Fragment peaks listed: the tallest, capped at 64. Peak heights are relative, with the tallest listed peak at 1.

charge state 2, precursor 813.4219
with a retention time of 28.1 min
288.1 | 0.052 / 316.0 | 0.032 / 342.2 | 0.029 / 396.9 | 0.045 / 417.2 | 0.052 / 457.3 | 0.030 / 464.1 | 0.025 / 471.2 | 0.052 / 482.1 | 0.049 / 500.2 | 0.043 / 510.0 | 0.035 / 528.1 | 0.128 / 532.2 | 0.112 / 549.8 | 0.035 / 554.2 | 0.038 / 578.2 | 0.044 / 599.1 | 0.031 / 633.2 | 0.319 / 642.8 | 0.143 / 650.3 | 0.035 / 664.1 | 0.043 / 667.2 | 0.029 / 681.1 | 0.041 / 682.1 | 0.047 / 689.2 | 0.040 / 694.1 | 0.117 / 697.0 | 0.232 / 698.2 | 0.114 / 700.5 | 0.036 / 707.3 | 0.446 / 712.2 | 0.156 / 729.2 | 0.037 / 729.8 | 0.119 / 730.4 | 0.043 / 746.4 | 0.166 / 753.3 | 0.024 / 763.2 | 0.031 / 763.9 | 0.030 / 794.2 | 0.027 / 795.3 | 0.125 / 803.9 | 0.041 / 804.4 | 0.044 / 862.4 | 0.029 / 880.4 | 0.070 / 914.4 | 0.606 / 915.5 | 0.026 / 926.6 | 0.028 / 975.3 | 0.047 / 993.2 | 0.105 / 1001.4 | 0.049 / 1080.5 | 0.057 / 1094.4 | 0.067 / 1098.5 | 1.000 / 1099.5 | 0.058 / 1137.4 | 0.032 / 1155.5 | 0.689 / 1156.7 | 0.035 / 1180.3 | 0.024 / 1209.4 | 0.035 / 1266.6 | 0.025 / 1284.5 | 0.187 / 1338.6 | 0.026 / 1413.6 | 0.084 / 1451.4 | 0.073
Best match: VIEEGPSPALTDELR (prob. 0.99)
Calculated mass: 1624.8308 Da | Error: -1.0 ppm | Matched intensity: 77% | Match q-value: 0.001 | Protein: Biotin carboxylase (acc, Q9HPP8) | Protein's organism: Halobacterium salinarum | Order not shown by the fragments: P8-A9, L14-R15
Fragment matches: {"y(2)": 288.1, "b(3)": 342.2, "y(3)": 417.2, "b(4)": 471.2, "a(5)": 500.2, "b(5)": 528.1, "y(4)": 532.2, "y(10)^2+": 549.8, "y(11)^2+": 578.2, "y(5)": 633.2, "y(12)^2+": 642.8, "y(13)-H2O^2+": 698.2, "y(13)^2+": 707.3, "b(7)": 712.2, "y(6)-NH3": 729.2, "y(6)": 746.4, "y(14)^2+": 763.9, "precursor-H2O^2+": 804.4, "b(9)-H2O": 862.4, "b(9)": 880.4, "y(8)": 914.4, "y(8) M+1": 915.5, "b(10)-H2O": 975.3, "y(9)": 1001.4, "y(10)-H2O": 1080.5, "b(11)": 1094.4, "y(10)": 1098.5, "y(10) M+1": 1099.5, "y(11)-H2O": 1137.4, "y(11)": 1155.5, "y(11) M+1": 1156.7, "b(12)": 1209.4, "y(12)-H2O": 1266.6, "y(12)": 1284.5, "b(13)": 1338.6, "y(13)": 1413.6}

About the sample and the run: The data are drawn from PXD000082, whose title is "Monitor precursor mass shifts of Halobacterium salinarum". Organisms in this study: Halobacterium salinarum and Homo sapiens. Cells lysed; gas vesicles removed by flotation and ultracentrifugation (GV-depleted lysate); proteins trypsin-digested, C18 spin-column cleanup; LC-MS/MS on LTQ-Orbitrap XL, SEQUEST search. Recorded for this sample: strain: NRC-1; material: gas vesicle-depleted cell lysate; medium: complex Halobacterium medium with trace metals (CM+). Protein digestion was performed with trypsin. Which fragmentation method? CID. Fragment m/z values are accurate only to about 0.5.